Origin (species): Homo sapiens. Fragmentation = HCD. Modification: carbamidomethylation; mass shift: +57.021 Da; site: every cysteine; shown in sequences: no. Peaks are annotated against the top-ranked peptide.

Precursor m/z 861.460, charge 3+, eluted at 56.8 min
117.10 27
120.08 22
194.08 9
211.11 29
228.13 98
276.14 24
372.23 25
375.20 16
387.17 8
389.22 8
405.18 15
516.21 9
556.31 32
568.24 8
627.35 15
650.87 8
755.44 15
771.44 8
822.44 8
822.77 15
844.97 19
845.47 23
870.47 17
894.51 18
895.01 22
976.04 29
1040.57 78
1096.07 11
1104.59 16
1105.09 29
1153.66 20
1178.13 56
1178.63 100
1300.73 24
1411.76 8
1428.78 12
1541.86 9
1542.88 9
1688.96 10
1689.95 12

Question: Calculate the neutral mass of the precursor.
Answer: The value is 2581.358 Da, the product of (m/z − 1.00728) and 3.

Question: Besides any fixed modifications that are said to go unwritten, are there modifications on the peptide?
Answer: No, none.

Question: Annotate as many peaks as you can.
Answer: 1178.63 = y20^2 isotope, 228.13 = b2, 1040.57 = y10, 1178.13 = y20^2, 556.31 = y5, 211.11 = b2-NH3, 976.04 = y17^2, 1105.09 = y19^2 isotope, 372.23 = y3, 1300.73 = y12, 276.14 = internal QF, 845.47 = y15^2 isotope, 895.01 = y16^2 isotope, 120.08 = Imm-F, 1153.66 = y11, 844.97 = y15^2, 894.51 = y16^2, 870.47 = y8, 375.20 = b3, 1104.59 = y19^2, 755.44 = y7, 405.18 = internal FQE, 627.35 = y6, 1428.78 = y13, 1096.07 = y19-NH3^2, 1688.96 = y15, 1541.86 = y14, 387.17 = internal FQE-H2O, 389.22 = internal FLQ, 1411.76 = y13-NH3, 771.44 = y14^2, 568.24 = internal FQEY, 650.87 = y12^2

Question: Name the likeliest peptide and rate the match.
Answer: VQFQEYVFLQFLGLDKAPSPQK [99%]

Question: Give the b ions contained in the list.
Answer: b2 and b3.

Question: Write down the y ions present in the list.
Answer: y3, y5, y6, y7, y8, y10, y11, y12, y13, y14, y15, y16, y17, y19 and y20.

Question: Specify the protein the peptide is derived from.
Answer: Growth/differentiation factor 3 (GDF3, Q9NR23), residues 22 to 43.